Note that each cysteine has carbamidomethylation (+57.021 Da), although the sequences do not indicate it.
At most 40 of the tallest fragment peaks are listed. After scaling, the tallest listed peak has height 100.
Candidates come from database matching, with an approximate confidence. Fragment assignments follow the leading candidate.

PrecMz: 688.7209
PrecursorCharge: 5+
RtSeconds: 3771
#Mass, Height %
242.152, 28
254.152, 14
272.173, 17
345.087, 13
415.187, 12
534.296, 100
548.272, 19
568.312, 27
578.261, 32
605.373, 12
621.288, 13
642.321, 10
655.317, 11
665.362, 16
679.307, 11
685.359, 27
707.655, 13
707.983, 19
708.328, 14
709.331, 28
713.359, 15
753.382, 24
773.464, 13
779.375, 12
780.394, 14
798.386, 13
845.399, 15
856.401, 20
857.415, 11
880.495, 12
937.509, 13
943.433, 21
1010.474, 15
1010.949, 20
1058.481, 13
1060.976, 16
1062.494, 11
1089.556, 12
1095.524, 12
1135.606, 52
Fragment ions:
665.362 → y5
880.495 → y7
708.328 → y18(3+)
415.187 → b4
642.321 → b6
713.359 → b7
943.433 → b18(2+)
685.359 → a7
Best hit: AVEDLNAEGFGTLTSQDHQDVDGCSKFENKK
P(correct): 60%
Lower-ranked matches: none
Precursor neutral mass: 3438.568 Da

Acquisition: The study covers Candidatus Kuenenia stuttgartensis and Candidatus Brocadia sapporoensis. The sample: material: enrichment culture biomass. The digesting enzyme was trypsin. Fragmentation: HCD; instrument: Q Exactive.